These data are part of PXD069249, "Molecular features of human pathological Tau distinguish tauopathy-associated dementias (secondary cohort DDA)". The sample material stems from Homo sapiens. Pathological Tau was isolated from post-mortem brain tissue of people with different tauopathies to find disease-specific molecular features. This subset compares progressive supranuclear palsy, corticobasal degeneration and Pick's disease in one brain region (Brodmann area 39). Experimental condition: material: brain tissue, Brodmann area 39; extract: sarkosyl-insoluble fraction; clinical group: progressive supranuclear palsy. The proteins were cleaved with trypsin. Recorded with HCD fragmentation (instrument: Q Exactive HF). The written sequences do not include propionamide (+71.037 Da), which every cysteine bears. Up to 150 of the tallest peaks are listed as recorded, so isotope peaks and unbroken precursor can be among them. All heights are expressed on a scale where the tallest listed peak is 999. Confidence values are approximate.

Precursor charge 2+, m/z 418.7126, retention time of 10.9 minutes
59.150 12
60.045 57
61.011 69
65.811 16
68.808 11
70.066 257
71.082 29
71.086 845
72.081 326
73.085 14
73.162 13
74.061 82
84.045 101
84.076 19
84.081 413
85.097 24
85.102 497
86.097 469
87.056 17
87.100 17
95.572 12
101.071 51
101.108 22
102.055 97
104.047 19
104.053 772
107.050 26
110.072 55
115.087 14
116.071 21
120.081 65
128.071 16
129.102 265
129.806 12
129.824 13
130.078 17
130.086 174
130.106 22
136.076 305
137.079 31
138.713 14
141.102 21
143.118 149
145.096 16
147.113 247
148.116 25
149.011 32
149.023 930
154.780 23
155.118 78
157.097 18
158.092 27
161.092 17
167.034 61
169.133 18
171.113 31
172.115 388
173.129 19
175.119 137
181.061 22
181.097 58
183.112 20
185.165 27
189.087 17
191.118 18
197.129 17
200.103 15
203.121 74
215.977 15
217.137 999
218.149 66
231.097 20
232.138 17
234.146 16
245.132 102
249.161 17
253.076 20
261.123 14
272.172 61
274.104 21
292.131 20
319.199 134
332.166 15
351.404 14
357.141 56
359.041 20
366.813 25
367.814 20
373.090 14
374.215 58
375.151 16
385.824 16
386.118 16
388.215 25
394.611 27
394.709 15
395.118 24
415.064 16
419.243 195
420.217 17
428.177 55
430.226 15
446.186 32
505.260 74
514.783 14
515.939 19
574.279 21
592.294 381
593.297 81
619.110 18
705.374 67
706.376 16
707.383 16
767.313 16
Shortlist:
* MLSGETAK [0.98]
Molecular formula: C34H61N9O13S
Share of listed intensity explained: 44%
Cleavages seen: 6 of 7
Neutral mass: 835.411 Da
Peptide ends: one end was not made by the enzyme
Identified fragments:
m/z 147.113: y1
m/z 218.149: y2
m/z 319.199: y3
m/z 505.260: y5
m/z 592.294: y6
m/z 705.374: y7
m/z 245.132: b2
m/z 332.166: b3
m/z 129.102: y1-18
m/z 130.086: y1-17
m/z 430.226: y4-18
m/z 574.279: y6-18
m/z 217.137: a2
m/z 274.104: int. SGE
m/z 375.151: int. SGET
m/z 60.045: immonium S
m/z 74.061: immonium T
m/z 84.045: immonium E-18
m/z 84.081: immonium K-17
m/z 86.097: immonium L/I
m/z 101.108: immonium K
m/z 102.055: immonium E
m/z 104.053: immonium M
m/z 87.100: immonium L/I isotope
m/z 148.116: y1 isotope
m/z 593.297: y6 isotope
m/z 706.376: y7 isotope